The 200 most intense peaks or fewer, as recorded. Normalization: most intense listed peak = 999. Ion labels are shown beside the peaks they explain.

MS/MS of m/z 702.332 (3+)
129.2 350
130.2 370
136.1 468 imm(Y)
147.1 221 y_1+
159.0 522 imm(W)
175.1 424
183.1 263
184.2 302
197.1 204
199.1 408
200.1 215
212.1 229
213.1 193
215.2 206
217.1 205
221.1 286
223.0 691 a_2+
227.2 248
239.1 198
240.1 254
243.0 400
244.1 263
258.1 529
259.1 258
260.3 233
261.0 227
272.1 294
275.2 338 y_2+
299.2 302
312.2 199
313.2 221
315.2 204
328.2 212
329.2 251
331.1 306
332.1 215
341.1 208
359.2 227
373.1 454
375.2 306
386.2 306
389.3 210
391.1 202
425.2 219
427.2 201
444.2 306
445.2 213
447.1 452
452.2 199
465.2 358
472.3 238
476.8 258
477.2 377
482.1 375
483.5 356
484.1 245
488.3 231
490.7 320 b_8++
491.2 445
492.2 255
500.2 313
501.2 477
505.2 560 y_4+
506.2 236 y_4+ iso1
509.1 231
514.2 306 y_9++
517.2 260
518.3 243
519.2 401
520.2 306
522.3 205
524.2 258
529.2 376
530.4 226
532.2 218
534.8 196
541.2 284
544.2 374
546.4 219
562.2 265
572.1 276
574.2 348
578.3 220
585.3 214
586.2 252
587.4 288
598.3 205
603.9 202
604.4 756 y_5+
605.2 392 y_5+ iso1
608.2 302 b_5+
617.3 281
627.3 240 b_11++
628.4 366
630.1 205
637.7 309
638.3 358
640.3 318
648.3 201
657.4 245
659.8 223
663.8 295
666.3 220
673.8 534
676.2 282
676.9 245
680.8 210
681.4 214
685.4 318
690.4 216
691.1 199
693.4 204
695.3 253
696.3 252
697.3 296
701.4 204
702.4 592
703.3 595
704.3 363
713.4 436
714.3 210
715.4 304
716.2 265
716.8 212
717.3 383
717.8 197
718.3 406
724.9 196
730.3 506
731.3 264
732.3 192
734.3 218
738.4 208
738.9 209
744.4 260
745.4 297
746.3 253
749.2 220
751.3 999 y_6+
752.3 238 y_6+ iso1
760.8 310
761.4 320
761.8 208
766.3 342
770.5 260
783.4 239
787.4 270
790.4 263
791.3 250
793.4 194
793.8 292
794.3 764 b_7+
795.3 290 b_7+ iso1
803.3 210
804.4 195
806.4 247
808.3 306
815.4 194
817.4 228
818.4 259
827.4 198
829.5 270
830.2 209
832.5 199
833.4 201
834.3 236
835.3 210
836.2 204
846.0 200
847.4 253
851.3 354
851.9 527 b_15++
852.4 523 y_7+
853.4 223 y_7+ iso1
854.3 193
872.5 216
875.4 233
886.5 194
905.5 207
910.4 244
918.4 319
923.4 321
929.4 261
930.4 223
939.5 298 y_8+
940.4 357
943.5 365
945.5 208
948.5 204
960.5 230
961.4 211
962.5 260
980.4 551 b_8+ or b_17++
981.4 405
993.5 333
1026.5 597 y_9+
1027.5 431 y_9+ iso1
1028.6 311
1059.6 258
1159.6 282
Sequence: SYNDKGEWVSSTFVTEQK
Probability correct: 0.99
Alternative assignments: none close
Modifications: none
Share of listed intensity explained: 18%
Backbone bonds with an ion: 12 of 17
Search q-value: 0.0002
Protein: Uncharacterized protein (Tery_2644, Q111I5)
Protein positions: 263-280
Protein's organism: Trichodesmium erythraeum
Measured neutral mass: 2103.974 Da

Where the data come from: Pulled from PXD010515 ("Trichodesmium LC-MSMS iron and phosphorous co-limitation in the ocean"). The sample originates from Trichodesmium erythraeum IMS101. Sample conditions: strain: IMS101. Digest: trypsin. These spectra were measured on Orbitrap Fusion. The fragment scans are low resolution (about ±0.5 m/z).